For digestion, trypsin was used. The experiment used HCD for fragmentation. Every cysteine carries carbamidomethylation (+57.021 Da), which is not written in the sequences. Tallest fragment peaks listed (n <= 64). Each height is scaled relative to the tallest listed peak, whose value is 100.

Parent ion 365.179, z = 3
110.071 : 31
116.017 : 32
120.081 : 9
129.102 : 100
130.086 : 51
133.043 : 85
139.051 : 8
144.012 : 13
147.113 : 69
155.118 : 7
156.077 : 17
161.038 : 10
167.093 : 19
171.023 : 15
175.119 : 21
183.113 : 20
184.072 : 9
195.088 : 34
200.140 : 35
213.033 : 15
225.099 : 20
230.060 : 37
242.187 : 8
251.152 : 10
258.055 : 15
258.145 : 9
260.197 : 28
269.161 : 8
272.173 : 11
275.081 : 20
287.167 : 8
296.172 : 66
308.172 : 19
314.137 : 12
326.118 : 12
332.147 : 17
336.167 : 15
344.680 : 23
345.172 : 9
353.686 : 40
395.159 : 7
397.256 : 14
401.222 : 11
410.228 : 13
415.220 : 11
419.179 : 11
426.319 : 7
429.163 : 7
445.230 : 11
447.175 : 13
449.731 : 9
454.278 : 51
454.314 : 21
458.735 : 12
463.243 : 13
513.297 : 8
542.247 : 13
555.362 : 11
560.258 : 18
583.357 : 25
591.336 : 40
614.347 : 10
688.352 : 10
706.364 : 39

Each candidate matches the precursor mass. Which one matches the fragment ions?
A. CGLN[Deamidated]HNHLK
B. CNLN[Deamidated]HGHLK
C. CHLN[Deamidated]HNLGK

The answer is B.

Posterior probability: 99%
Labelled peaks:
110.071  H immonium
129.102  y1-H2O
130.086  y1-NH3
133.043  a1
147.113  y1
167.093  int. HG-CO
195.088  int. HG
242.187  y2-H2O
251.152  int. HL
258.055  b2-NH3
260.197  y2
275.081  b2
296.172  y5^2
308.172  int. GHL
332.147  int. HGH
345.172  y6-NH3^2
353.686  y6^2
397.256  y3
410.228  y7^2
445.230  int. HGHL
447.175  int. N[Deamidated]HGH
454.278  y4
458.735  y8-NH3^2
591.336  y5
706.364  y6